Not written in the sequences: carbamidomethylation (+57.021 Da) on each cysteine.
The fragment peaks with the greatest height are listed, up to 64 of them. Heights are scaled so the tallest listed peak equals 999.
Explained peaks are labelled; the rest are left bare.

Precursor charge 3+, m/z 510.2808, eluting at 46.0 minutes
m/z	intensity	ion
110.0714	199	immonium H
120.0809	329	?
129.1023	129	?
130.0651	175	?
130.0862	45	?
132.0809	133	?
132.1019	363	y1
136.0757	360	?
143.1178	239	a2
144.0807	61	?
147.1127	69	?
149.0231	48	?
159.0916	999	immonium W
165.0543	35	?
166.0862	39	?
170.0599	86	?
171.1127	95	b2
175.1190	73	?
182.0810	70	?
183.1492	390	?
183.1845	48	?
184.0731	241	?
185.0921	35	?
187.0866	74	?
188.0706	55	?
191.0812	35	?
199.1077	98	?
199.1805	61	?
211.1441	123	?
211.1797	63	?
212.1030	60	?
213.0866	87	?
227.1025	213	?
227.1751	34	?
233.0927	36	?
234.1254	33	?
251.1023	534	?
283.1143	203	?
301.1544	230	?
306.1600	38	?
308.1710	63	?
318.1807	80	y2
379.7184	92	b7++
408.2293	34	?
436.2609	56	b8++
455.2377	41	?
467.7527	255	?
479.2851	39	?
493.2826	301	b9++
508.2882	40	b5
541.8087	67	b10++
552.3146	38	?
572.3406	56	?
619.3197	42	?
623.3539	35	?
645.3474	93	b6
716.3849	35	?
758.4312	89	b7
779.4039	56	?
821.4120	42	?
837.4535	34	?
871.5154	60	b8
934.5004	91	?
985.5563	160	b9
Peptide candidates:
1. AVVHTHLLNPEWL (99%)
Calculated monoisotopic mass: 1527.8198 Da
Error: +0.5 ppm
Matched intensity: 36%
Cleavages seen: 9 of 12
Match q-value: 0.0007
Measured neutral mass: 1527.821 Da
Peptide ends: one end was not made by the enzyme
Residues the ladder does not order: A1-V2, V3-T5

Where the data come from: Conditions of this sample: material: lung. The enzyme used for digestion was trypsin. Spectra were acquired by HCD fragmentation.